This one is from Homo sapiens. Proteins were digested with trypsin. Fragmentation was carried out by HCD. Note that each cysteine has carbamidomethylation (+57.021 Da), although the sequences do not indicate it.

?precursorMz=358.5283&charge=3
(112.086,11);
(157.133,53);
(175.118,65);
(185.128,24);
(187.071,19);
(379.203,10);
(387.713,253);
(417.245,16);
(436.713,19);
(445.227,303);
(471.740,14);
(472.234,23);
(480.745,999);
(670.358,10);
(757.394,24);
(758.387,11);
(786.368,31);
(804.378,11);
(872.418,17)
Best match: IADSNRLER
Probability: 0.99
Other possibilities: none found
Formula: C43H76N16O16; Error: +0.5 ppm; Share of listed intensity explained: 97%; Backbone bonds with an ion: 5 of 8; Protein: Serine/threonine-protein kinase MRCK beta (CDC42BPB, Q9Y5S2); Location: 501-509; Species: Homo sapiens; Measured neutral mass: 1072.563 Da; Order not shown by the fragments: S4-R6, L7-E8
Fragment assignments:
(112.086,11) = imm R-NH3;
(157.133,53) = a2;
(175.118,65) = y1;
(185.128,24) = b2;
(187.071,19) = internal AD;
(379.203,10) = y6-NH3^2;
(387.713,253) = y6^2;
(417.245,16) = y3;
(436.713,19) = y7-NH3^2;
(445.227,303) = y7^2;
(471.740,14) = y8-H2O^2;
(472.234,23) = y8-NH3^2;
(480.745,999) = y8^2;
(670.358,10) = y5-NH3;
(757.394,24) = y6-NH3;
(758.387,11) = ?;
(786.368,31) = ?;
(804.378,11) = ?;
(872.418,17) = y7-NH3